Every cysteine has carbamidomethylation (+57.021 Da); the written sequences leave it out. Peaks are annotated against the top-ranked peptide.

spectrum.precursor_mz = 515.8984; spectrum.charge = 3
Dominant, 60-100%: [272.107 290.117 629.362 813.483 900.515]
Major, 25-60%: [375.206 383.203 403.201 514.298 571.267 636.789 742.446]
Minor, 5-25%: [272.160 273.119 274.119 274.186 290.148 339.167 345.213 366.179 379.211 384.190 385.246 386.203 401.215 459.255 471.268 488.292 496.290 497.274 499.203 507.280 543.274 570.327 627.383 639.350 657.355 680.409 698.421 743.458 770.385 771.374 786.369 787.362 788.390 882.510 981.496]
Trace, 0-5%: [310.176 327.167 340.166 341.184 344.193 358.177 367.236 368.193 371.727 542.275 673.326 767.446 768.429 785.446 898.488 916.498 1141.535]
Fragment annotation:
y10^2 636.789
y9^2 571.267
b2 274.119
y8 981.496
y5 680.409
y4-NH3 507.280
y2 310.176
y9 1141.535
Top candidate: SWMCDEGRLTYK, 0.90
Calculated mass: 1544.6752 Da; Explained intensity: 13%; Bonds covered: 5 of 11; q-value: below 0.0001; Protein: NADH dehydrogenase I, G subunit (MXAN_2728, Q1D8S8); Residues: 244-255; Species: Myxococcus xanthus

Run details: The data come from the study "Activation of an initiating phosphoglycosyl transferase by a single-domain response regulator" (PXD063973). The sample derives from Myxococcus xanthus DK 1622. Sample details: strain: DK1622 background; material: cells. Proteins were subjected to digestion with trypsin. The spectra come from Orbitrap Exploris 480, and fragmentation was by HCD.